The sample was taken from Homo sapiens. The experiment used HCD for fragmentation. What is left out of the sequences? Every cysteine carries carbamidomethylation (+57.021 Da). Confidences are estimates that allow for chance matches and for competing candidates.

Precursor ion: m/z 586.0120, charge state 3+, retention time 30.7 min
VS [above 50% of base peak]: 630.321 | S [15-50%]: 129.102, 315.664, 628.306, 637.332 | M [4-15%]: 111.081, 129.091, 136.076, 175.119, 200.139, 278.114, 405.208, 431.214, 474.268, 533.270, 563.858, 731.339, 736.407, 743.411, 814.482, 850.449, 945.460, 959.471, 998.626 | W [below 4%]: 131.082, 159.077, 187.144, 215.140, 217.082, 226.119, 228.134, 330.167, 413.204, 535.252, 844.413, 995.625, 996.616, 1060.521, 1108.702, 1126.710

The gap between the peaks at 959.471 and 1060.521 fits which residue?
The gap comes to 101.050. The residue that fits is threonine (T), residue mass 101.048.

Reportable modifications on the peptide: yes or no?
No modifications to list.

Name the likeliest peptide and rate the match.
KKVVKITSEIPQTER (fairly high, 90%)

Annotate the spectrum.
175.12: y1
405.21: y3
533.27: y4
630.32: y5
315.66: y5++
743.41: y6
959.47: y8
1060.52: y9
814.48: y14++
129.10: b2++
1126.71: b10
563.86: b10++
995.63: b9-H2O
996.62: b9-NH3
1108.70: b10-H2O
187.14: int IT-CO
215.14: int IT
217.08: int SE
226.12: int PQ
330.17: int SEI
431.21: int ITSE

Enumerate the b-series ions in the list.
b2 and b10.

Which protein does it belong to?
SAP domain-containing ribonucleoprotein (SARNP, P82979), residues 88 to 102.